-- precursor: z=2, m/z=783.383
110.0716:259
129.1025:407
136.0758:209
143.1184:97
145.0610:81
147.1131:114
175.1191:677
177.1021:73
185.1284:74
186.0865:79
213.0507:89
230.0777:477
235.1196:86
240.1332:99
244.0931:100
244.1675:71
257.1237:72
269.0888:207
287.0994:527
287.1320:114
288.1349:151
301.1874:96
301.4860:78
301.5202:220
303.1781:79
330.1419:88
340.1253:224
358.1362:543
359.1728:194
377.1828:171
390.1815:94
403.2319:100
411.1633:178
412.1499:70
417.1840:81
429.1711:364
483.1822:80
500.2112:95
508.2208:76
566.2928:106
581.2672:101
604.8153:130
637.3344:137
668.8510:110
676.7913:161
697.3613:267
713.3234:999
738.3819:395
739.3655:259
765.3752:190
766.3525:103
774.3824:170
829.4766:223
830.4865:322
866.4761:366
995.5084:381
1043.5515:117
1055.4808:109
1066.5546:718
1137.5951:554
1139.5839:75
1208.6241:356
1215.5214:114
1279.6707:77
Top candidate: (+57.02)-DGGAAAAEKTAYVER
Est. probability: 0.55
Also possible: D(+57.02)GGAAAAEKTAYVER (confidence 0.35)
Measured neutral mass: 1564.751 Da
Ion assignments, taking the likeliest candidate:
175.1191 → y1
403.2319 → y3
566.2928 → y4
637.3344 → y5
738.3819 → y6
866.4761 → y7
995.5084 → y8
1066.5546 → y9
1137.5951 → y10
1208.6241 → y11
604.8153 → y11(2+)
1279.6707 → y12
668.8510 → y13(2+)
697.3613 → y14(2+)
230.0777 → b2
287.0994 → b3
358.1362 → b4
429.1711 → b5
500.2112 → b6
287.1320 → y2-NH3
269.0888 → b3-H2O
340.1253 → b4-H2O
411.1633 → b5-H2O
145.0610 → a1
330.1419 → a4
774.3824 → precursor-H2O(2+)
186.0865 → int. GGA
257.1237 → int. GGAA
301.1874 → int. KTA
136.0758 → imm. Y

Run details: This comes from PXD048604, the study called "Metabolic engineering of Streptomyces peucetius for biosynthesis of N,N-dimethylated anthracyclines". The sample is from Streptomyces peucetius subsp. caesius. Enzymatic digestion was performed using trypsin. Mass spectrometer Q Exactive HF, fragmentation HCD.